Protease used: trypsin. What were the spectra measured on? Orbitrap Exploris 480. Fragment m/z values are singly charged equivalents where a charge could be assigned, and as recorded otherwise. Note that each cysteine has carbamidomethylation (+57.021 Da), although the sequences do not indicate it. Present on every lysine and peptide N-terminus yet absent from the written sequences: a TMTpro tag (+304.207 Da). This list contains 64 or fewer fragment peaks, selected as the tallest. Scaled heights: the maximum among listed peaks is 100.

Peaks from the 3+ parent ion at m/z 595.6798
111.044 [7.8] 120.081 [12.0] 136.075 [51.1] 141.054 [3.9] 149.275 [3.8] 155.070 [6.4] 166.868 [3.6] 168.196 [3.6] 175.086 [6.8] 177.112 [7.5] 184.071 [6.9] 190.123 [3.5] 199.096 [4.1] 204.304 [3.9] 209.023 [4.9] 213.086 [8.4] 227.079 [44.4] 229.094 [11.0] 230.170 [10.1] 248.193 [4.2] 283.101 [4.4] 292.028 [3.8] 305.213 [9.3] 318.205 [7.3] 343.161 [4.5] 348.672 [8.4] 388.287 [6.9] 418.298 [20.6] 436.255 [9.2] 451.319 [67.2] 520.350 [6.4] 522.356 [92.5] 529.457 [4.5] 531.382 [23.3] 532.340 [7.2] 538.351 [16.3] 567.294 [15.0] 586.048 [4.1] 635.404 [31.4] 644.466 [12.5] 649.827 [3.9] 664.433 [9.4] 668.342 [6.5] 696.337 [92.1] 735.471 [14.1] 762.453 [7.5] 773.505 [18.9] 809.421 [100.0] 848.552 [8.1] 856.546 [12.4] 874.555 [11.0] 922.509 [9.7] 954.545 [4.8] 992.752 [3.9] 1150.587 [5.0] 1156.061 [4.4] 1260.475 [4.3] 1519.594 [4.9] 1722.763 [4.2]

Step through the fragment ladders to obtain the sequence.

The neutral mass of the precursor (m/z 595.6798, 3+) is 1784.018 Da.

b series, read from the N-terminus, starting from a proton (1.007):
b1 436.255: +435.248 = M with the terminal +304.21
b2 567.294: +131.039 = M
b3 696.337: +129.043 = E
b4 809.421: +113.084 = L/I
b5 922.509: +113.088 = L/I
b7 1150.587: +228.078 = tentatively M + P, or N + N, order unknown
The whole peptide (MH+ - H2O) lies 616.43 above the last b ion, matching an unassigned stretch

Sequence with mass gaps: MMELL[228.078][616.43]. L = Leu or Ile.

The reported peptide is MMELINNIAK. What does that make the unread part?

228.078 = NN (calculated 228.086)
616.43 = IAK(tmtpro) (calculated 616.423)
The whole peptide comes to 1784.019 Da, against 1784.018 measured.

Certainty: confident
Explained peaks: 451.319: y1, 522.356: y2, 436.255: b1, 567.294: b2, 696.337: b3, 809.421: b4, 922.509: b5, 1150.587: b7, 668.342: a3, 229.094: internal NN, 305.213: intact tag